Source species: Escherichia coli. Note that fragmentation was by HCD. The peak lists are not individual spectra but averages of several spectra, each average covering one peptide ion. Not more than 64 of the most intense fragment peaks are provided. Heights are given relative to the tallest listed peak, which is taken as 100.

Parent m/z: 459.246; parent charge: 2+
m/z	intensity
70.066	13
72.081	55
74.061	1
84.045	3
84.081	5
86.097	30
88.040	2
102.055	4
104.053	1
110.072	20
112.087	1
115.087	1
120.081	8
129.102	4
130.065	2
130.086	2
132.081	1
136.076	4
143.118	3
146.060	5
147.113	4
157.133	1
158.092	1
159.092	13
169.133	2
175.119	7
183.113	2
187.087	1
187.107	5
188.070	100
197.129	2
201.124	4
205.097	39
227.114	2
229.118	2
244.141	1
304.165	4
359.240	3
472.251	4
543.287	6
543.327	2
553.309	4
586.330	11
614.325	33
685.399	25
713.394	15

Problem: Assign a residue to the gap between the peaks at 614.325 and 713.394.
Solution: A residue mass of 99.068, that of valine (V), matches the observed gap of 99.069.

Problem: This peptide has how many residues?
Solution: Residues: 8.

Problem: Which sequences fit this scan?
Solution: SRVEAAVW
Match probability: 0.99
Competing matches: -

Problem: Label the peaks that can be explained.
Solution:
| m/z | ion |
|---|---|
| 72.081 | V immonium |
| 205.097 | y1 |
| 614.325 | b6 |
| 685.399 | a7 |
| 713.394 | b7 |
| 159.092 | W immonium |
| 586.330 | a6 |
| 543.287 | b5 |
| 304.165 | y2 |
| 102.055 | E immonium |
| 472.251 | b4 |
| 84.045 | E-18 immonium |
| 227.114 | b2-17 |
| 112.087 | R-17 immonium |
| 187.087 | y1-18 |
| 244.141 | b2 |

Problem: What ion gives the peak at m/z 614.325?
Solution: At m/z 614.325: b6, corresponding to the first 6 residues (SRVEAA), charge 1+.

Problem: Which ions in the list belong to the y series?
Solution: y1 and y2.

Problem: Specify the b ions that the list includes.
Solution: b2, b4, b5, b6 and b7.